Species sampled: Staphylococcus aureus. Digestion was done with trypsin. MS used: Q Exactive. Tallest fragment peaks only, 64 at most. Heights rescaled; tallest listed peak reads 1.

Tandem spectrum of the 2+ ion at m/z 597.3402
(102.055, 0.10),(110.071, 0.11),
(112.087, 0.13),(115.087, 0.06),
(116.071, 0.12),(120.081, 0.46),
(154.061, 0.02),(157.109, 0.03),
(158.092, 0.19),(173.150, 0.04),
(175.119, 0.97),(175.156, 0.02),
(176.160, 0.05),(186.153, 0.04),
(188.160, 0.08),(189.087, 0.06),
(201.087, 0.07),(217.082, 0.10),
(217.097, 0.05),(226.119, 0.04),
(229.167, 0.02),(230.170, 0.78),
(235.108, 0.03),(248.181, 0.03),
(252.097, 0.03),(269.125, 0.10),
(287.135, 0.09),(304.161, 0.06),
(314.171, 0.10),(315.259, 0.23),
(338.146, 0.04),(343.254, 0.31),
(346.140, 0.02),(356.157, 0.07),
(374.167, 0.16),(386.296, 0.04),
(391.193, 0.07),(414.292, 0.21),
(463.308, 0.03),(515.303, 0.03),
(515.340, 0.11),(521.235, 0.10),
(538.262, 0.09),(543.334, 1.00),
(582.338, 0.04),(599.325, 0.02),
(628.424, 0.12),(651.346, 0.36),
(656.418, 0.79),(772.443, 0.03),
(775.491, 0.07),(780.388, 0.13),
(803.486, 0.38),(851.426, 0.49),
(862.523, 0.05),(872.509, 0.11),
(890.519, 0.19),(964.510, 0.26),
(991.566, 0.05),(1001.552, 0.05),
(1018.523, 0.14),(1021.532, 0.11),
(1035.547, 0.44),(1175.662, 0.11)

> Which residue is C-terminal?
Arginine (R)

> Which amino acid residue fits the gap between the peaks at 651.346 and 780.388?
Subtraction gives 129.042, which matches the residue mass of glutamate (E) (129.043).

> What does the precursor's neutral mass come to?
The value is 1192.666 Da, the product of (m/z − 1.00728) and 2.

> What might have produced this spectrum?
(tmt)-LAEIFSER 99%

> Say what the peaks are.
immonium E = 102.055, immonium R-NH3 = 112.087, immonium F = 120.081, y1-H2O = 157.109, y1-NH3 = 158.092, y1 = 175.119, internal-SE-CO = 189.087, internal-AE = 201.087, internal-SE = 217.082, internal-FS-H2O = 217.097, tag ion = 230.170, internal-FS = 235.108, y2-NH3 = 287.135, y2 = 304.161, internal-AEI = 314.171, a1 = 315.259, b1 = 343.254, y3-NH3 = 374.167, a2 = 386.296, y3 = 391.193, b2 = 414.292, a3 = 515.340, y4-NH3 = 521.235, y4 = 538.262, b3 = 543.334, a4 = 628.424, y5 = 651.346, b4 = 656.418, a5 = 775.491, y6 = 780.388, b5 = 803.486, y7 = 851.426, a6 = 862.523, b6-H2O = 872.509, b6 = 890.519, b7-H2O = 1001.552

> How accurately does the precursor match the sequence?
Calculation gives m/z 597.3400, hence an error of +0.3 ppm.

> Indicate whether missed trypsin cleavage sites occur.
No missed sites.